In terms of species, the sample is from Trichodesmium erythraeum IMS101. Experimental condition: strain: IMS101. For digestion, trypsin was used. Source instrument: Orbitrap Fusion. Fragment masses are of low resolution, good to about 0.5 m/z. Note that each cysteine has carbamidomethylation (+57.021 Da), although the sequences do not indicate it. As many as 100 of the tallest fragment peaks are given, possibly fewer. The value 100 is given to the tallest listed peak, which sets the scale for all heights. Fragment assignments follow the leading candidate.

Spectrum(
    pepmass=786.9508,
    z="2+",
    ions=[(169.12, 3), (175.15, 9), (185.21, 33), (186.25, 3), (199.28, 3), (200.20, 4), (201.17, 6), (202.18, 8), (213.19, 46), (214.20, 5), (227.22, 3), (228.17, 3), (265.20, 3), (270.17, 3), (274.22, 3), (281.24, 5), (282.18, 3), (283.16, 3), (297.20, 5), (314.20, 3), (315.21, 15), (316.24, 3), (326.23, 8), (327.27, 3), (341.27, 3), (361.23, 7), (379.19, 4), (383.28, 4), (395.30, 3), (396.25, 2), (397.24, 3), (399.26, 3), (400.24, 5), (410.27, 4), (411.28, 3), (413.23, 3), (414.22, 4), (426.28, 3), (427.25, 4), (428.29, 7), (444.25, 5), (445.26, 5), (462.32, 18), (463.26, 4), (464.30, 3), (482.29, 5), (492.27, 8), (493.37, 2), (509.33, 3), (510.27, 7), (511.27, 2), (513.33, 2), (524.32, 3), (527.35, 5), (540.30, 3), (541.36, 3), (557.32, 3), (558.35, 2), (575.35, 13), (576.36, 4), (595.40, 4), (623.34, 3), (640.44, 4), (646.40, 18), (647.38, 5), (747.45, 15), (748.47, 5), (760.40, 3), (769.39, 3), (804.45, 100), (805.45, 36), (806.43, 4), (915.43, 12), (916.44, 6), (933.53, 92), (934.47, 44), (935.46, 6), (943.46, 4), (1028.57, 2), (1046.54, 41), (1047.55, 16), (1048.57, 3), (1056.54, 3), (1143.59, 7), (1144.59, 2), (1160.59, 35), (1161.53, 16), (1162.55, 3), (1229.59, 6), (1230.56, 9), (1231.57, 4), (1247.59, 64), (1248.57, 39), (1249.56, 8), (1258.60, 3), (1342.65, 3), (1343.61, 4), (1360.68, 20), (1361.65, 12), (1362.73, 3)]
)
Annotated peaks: 175.15 = y1; 274.22 = y2; 361.23 = y3; 462.32 = y4; 575.35 = y5; 646.40 = y6; 747.45 = y7; 804.45 = y8; 933.53 = y9; 1046.54 = y10; 1160.59 = y11; 1247.59 = y12; 1360.68 = y13; 213.19 = b2; 326.23 = b3; 413.23 = b4; 527.35 = b5; 640.44 = b6; 769.39 = b7; 444.25 = y4-H2O; 445.26 = y4-NH3; 557.32 = y5-H2O; 915.43 = y9-H2O; 1028.57 = y10-H2O; 1143.59 = y11-NH3; 1229.59 = y12-H2O; 1230.56 = y12-NH3; 1342.65 = y13-H2O; 395.30 = b4-H2O; 509.33 = b5-H2O; 510.27 = b5-NH3; 623.34 = b6-NH3; 185.21 = a2; 463.26 = y4 M+1; 511.27 = b5-NH3 M+1; 576.36 = y5 M+1; 647.38 = y6 M+1; 748.47 = y7 M+1; 805.45 = y8 M+1; 934.47 = y9 M+1; 1047.55 = y10 M+1; 1144.59 = y11-NH3 M+1; 1161.53 = y11 M+1; 1231.57 = y12-NH3 M+1; 1248.57 = y12 M+1; 1361.65 = y13 M+1
Best candidate: VLLSNLEGTAITSVR, 99%
Elemental formula: C68H121N19O23; Monoisotopic mass: 1571.8883 Da; Mass error: -0.8 ppm; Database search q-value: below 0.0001; Taxon: Trichodesmium erythraeum; Precursor neutral mass: 1571.887 Da; Residues the ladder does not order: V1-L2